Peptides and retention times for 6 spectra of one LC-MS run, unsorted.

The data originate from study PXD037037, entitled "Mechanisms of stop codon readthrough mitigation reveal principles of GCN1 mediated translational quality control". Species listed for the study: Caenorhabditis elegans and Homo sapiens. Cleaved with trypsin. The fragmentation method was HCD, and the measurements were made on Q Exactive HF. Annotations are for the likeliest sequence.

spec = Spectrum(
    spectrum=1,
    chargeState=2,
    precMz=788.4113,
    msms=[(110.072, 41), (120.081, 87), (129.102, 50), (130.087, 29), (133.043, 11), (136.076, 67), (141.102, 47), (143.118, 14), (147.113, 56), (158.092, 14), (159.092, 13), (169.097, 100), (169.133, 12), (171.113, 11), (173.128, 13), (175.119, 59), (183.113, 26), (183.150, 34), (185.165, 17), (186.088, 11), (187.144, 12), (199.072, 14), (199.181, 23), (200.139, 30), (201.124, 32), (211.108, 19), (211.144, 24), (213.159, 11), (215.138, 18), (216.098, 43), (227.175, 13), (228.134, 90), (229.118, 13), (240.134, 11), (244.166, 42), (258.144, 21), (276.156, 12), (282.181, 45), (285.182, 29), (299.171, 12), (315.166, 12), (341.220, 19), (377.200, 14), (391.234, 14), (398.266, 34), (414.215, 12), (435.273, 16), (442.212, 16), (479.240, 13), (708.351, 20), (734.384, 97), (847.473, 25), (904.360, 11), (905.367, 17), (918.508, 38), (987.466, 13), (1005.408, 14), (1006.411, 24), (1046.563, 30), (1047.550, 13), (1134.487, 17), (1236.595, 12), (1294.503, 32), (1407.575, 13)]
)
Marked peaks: 175.12 y1, 435.27 y3, 734.38 y6, 847.47 y7, 918.51 y8, 1046.56 y9, 216.10 b2, 158.09 y1-NH3, 199.07 b2-NH3, 282.18 AIP internal, 315.17 SNL internal, 120.08 imm F
Proposed peptide: SQSNLQAIPSDIFR (0.99)
tR = 128.9 min

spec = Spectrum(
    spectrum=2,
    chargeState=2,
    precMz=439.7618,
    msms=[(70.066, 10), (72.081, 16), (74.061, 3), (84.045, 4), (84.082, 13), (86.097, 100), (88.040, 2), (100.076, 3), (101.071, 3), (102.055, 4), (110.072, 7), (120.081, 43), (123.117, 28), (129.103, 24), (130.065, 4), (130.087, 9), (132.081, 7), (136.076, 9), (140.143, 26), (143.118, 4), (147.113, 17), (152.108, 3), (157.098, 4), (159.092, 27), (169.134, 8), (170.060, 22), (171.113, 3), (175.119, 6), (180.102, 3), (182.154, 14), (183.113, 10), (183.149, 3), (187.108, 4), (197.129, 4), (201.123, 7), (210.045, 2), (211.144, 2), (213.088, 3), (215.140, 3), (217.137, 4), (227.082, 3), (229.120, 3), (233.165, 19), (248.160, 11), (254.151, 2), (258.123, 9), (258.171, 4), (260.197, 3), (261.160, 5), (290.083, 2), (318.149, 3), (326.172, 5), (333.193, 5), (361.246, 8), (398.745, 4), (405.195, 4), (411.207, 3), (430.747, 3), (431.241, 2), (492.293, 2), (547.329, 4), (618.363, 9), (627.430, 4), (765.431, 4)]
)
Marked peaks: 147.11 y1, 248.16 y2, 361.25 y3, 547.33 y4, 618.36 y5, 765.43 y6, 261.16 b2, 129.10 y1-H2O, 130.09 y1-NH3, 233.17 a2, 197.13 LT-H2O internal, 215.14 LT internal, 258.12 AW internal, 405.20 FAW internal, 74.06 imm T, 84.08 imm K-NH3, 86.10 imm L/I, 120.08 imm F, 159.09 imm W
Proposed peptide: LFAWLTK (0.99)
tR = 122.4 min

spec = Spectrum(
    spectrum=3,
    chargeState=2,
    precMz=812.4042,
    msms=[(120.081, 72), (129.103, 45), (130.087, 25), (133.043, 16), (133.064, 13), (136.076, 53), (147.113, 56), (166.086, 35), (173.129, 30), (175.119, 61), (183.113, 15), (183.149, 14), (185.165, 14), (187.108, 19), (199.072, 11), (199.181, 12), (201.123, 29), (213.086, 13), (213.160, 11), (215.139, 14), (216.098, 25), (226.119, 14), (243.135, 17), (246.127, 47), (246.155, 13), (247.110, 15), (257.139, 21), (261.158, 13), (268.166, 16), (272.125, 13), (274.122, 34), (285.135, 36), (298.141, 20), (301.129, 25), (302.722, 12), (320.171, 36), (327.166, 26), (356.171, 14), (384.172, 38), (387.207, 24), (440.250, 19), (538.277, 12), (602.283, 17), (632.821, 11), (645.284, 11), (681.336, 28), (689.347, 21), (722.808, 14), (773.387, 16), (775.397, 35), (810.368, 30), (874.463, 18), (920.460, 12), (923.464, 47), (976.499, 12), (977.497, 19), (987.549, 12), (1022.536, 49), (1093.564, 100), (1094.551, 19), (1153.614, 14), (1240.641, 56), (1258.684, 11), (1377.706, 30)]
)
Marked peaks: 175.12 y1, 246.16 y2, 681.34 y6, 810.37 y7, 923.46 y8, 1022.54 y9, 1093.56 y10, 1240.64 y11, 1377.71 y12, 689.35 y12++, 247.11 b2, 384.17 b3, 602.28 b5, 538.28 y10-H2O++, 183.11 b2-CH4SO, 320.17 b3-CH4SO, 356.17 a3, 120.08 imm F
Proposed peptide: VM[+15.9949]HFAVIESSNFAR (0.99)
tR = 90.7 min

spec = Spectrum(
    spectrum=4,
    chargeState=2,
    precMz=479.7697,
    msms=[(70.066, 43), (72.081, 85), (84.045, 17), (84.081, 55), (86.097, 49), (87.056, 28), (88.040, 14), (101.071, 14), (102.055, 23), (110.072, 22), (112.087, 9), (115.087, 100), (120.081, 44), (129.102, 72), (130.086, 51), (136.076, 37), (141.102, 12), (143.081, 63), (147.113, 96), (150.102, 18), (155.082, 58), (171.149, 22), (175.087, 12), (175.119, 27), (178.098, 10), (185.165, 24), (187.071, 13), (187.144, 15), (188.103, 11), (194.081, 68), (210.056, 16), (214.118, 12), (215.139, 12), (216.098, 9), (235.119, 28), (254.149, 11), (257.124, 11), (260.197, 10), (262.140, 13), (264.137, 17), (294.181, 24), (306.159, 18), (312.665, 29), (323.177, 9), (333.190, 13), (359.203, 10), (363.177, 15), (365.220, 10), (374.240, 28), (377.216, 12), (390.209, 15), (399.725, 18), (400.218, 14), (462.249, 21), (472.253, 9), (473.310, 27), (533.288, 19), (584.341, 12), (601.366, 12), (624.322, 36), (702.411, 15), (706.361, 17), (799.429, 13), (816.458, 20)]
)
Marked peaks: 147.11 y1, 260.20 y2, 374.24 y3, 473.31 y4, 601.37 y5, 702.41 y6, 816.46 y7, 143.08 b2, 257.12 b3, 129.10 y1-H2O, 130.09 y1-NH3, 584.34 y5-NH3, 799.43 y7-NH3, 399.73 y7-H2O++, 400.22 y7-NH3++, 115.09 a2, 72.08 imm V, 84.05 imm Q-NH3, 84.08 imm K-NH3, 86.10 imm L/I, 87.06 imm N, 101.07 imm Q
Proposed peptide: AANTQVNIK (0.99)
tR = 27.2 min

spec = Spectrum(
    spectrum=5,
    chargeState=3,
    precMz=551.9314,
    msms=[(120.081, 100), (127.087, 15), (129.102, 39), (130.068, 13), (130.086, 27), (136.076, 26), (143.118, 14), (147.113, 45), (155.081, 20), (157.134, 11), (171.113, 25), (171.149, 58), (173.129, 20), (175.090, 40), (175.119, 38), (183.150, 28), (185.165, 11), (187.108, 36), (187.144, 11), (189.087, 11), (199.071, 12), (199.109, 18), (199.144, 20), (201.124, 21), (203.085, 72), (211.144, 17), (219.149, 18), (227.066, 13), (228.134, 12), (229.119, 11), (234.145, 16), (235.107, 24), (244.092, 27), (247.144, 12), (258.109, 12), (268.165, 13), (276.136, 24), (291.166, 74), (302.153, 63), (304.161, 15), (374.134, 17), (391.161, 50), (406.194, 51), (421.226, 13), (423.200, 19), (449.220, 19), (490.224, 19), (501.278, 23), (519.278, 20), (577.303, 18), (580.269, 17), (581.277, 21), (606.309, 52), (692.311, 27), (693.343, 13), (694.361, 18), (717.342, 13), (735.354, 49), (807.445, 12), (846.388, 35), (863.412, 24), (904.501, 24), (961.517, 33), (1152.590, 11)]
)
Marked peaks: 147.11 y1, 234.15 y2, 291.17 y3, 406.19 y4, 519.28 y5, 606.31 y6, 735.35 y7, 863.41 y8, 203.09 b2, 302.15 b3, 449.22 b4, 692.31 b6, 129.10 y1-H2O, 130.09 y1-NH3, 717.34 y7-H2O, 846.39 y8-NH3, 423.20 y8-H2O++, 175.09 a2, 421.23 a4, 143.12 AV-CO internal, 171.11 AV internal, 173.13 SI-CO internal, 201.12 SI internal, 219.15 VF-CO internal, 228.13 VQ internal, 229.12 ID internal, 244.09 QD internal, 247.14 VF internal, 258.11 QE internal, 276.14 FQ internal, 391.16 FQD internal, 120.08 imm F
Proposed peptide: MAVFQDVQESIDGSK (0.99)
tR = 120.5 min

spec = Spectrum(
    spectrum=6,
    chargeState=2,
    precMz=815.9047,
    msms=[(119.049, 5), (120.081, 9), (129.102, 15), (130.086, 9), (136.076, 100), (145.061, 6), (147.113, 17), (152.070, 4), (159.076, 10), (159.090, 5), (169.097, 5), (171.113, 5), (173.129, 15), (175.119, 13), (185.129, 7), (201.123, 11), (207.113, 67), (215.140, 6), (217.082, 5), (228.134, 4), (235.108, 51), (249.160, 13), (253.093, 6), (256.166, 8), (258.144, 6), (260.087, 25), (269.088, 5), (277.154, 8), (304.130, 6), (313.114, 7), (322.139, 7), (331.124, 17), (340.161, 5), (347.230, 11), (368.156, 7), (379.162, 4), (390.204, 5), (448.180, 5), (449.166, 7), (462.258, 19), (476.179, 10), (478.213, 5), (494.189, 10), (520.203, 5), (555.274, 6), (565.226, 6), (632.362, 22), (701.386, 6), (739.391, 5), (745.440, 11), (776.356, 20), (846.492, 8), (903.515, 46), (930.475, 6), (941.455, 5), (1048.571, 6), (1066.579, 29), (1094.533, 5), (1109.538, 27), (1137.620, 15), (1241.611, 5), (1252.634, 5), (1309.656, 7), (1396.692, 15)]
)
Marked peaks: 147.11 y1, 347.23 y3, 462.26 y4, 632.36 y6, 745.44 y7, 846.49 y8, 903.52 y9, 1066.58 y10, 1137.62 y11, 1252.63 y12, 1309.66 y13, 1396.69 y14, 235.11 b2, 322.14 b3, 379.16 b4, 494.19 b5, 565.23 b6, 129.10 y1-H2O, 130.09 y1-NH3, 1048.57 y10-H2O, 304.13 b3-H2O, 476.18 b5-H2O, 207.11 a2, 145.06 SG internal, 159.08 AS internal, 171.11 LG internal, 173.13 TV-CO internal, 201.12 TV internal, 215.14 TL internal, 217.08 DT internal, 260.09 SGD internal, 331.12 ASGD internal, 136.08 imm Y
Proposed peptide: YASGDAYGTLGIDTVK (0.99)
tR = 99.5 min